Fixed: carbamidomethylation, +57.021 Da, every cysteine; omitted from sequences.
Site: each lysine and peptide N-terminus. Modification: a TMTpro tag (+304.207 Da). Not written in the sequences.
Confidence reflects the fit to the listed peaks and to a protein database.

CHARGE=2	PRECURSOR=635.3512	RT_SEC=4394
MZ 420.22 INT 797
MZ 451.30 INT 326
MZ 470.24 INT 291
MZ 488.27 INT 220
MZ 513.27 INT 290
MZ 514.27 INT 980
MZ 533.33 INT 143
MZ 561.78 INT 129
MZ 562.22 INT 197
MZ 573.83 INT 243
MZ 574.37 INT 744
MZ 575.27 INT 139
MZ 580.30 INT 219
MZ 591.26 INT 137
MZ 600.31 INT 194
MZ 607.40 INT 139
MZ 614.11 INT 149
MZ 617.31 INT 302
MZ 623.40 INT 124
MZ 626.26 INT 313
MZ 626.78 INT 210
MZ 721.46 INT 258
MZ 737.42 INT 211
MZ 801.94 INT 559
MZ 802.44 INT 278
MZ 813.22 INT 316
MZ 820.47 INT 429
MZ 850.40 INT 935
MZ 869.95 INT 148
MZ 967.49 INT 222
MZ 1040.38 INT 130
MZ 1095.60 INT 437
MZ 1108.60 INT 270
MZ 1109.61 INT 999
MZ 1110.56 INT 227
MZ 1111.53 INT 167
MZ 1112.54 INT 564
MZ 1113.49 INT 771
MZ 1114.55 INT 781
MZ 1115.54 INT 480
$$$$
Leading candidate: DIGMVFQR
Est. probability: 99%
Not ruled out: none close
Calculated monoisotopic mass: 1268.6872 Da
Precursor mass error: +0.5 ppm
Share of listed intensity explained: 29%
Cleavages seen: 6 of 7
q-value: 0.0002
Precursor neutral mass: 1268.688 Da
Order not fixed by the main ion series: G3-M4
Matched peaks: 420.22 -> b1 | 533.33 -> b2 | 562.22 -> a3 | 626.26 -> p-H2O++ | 721.46 -> b4 | 737.42 -> y6 | 802.44 -> b5-H2O | 820.47 -> b5 | 850.40 -> y7 | 967.49 -> b6 | 1095.60 -> b7

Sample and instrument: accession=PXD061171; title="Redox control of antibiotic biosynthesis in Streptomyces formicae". Origin (species): Streptomyces formicae. The sample: material: whole-cell biomass; medium: SFM agar; time: 5 days growth. Protein cleavage by trypsin. The measurements used Orbitrap Eclipse as the mass spectrometer and CID for fragmentation. Fragments were measured at unit resolution, so match them within 0.5 m/z.